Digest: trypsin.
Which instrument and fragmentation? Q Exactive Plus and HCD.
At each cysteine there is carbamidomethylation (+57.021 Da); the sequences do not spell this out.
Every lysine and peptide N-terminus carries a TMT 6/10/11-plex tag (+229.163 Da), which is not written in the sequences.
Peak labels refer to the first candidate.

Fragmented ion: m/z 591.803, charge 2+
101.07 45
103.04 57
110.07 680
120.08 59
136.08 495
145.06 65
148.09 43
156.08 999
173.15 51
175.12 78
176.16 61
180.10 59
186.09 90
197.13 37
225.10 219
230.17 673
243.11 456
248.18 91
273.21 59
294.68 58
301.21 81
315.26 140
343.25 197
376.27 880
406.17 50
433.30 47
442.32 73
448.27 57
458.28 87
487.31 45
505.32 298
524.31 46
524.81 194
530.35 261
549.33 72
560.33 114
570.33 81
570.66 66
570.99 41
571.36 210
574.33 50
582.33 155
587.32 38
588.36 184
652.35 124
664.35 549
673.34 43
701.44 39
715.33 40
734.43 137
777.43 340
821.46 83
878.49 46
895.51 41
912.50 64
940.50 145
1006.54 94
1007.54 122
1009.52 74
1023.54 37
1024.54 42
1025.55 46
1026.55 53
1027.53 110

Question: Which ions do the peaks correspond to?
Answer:
110.07,immonium H
120.08,immonium F
136.08,immonium Y
156.08,y_1
225.10,y_2-H2O
230.17,intact tag
243.11,y_2
273.21,a_1
301.21,b_1
406.17,y_3
448.27,b_2
664.35,b_4
777.43,b_5
912.50,a_6
940.50,b_6
1009.52,b_7-H2O
1027.53,b_7

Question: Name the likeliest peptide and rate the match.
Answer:
1. AFTDLYSH	near certain

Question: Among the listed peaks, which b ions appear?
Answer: b1, b2, b4, b5, b6 and b7.

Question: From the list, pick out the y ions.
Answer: y1, y2 and y3.

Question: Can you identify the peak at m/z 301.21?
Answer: The ion observed at m/z 301.21 is b_1. It represents the first residue (A), charge 1+.

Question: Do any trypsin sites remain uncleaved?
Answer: None present.